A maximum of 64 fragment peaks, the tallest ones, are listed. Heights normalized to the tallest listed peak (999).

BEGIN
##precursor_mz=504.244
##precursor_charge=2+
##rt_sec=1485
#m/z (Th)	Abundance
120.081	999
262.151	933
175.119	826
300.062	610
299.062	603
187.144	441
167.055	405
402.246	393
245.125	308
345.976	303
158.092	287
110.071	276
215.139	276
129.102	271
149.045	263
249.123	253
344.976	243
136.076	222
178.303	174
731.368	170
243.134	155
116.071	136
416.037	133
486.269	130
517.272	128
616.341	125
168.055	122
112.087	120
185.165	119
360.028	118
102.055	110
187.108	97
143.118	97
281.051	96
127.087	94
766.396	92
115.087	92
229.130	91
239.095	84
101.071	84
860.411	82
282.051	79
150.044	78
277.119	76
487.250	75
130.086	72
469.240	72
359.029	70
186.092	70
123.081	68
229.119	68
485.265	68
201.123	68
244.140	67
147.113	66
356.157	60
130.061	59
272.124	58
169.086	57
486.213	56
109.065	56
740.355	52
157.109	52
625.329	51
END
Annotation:
mz,ion
175.119,y1
402.246,y4
517.272,y5
616.341,y6
731.368,y7
860.411,y8
277.119,b2
157.109,y1-H2O
158.092,y1-NH3
229.130,y2-NH3
249.123,a2
272.124,internal-VDG
102.055,immonium E
112.087,immonium R-NH3
120.081,immonium F
Candidate peptides: {"FEDVDGVAR": "99%"}
PTMs: none | Theoretical neutral mass: 1006.4720 Da | Share of listed intensity explained: 31% | Stretches of unproven order: G6-A8

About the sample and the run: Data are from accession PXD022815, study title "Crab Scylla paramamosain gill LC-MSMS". Species sampled: Scylla paramamosain. Digestion protease: trypsin. Spectra were acquired by HCD fragmentation; the instrument was Orbitrap Fusion Lumos.